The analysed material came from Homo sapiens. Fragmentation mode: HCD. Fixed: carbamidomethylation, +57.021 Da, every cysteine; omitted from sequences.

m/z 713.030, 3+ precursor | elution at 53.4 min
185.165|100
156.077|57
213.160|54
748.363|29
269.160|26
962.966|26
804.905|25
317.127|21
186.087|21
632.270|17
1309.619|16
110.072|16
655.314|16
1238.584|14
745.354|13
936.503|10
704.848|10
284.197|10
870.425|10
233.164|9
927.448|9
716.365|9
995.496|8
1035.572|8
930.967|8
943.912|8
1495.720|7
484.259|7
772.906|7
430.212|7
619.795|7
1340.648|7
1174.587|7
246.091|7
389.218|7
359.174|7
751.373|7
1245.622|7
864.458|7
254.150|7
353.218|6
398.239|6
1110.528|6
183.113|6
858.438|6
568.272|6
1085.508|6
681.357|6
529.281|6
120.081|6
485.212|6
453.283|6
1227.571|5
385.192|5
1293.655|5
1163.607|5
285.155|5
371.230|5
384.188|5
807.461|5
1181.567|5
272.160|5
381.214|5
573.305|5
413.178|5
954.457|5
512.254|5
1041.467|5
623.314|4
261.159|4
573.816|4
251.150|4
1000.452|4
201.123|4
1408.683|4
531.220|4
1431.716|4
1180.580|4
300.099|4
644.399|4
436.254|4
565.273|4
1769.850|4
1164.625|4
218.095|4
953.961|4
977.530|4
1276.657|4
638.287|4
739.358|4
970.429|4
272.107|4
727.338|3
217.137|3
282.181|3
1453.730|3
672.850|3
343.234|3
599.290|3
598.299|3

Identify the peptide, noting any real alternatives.
LVANMLSVAGADHIITM(+15.99)DLH (prob. 0.99)

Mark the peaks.
imm. H: 110.072
y1: 156.077
int. LS-H2O: 183.113
a2: 185.165
int. AN: 186.087
int. LS: 201.123
b2: 213.160
int. NM-CO: 218.095
int. NM: 246.091
y2-H2O: 251.150
y2: 269.160
b3: 284.197
int. VAN: 285.155
int. ANM: 317.127
int. NML: 359.174
int. LSVA: 371.230
b4-NH3: 381.214
y3: 384.188
b4: 398.239
int. ANML: 430.212
b5-NH3: 512.254
b5: 529.281
y4: 531.220
y5-CH4SO: 568.272
y11++: 619.795
y12-CH4SO++: 623.314
y5: 632.270
y12++: 655.314
y13-CH4SO++: 672.850
y6-CH4SO: 681.357
y13++: 704.848
y14-CH4SO++: 716.365
y6-H2O: 727.338
y14-H2O++: 739.358
y6: 745.354
y14++: 748.363
y15-CH4SO++: 772.906
y15++: 804.905
y7: 858.438
y16++: 870.425
y17++: 927.448
y18-CH4SO++: 930.967
y18-H2O++: 953.961
y18-NH3++: 954.457
y18++: 962.966
y8: 995.496
y9: 1110.528
y11-CH4SO: 1174.587
y10: 1181.567
y11: 1238.584
y12-CH4SO: 1245.622
y12: 1309.619
y13: 1408.683
y14-CH4SO: 1431.716
y14: 1495.720

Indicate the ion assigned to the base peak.
Peak m/z 185.165 -> a2: the first 2 residues (LV), charge 1+, minus CO.

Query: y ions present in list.
y1, y2, y3, y4, y5, y6, y7, y8, y9, y10, y11, y12, y13, y14, y15, y16, y17 and y18.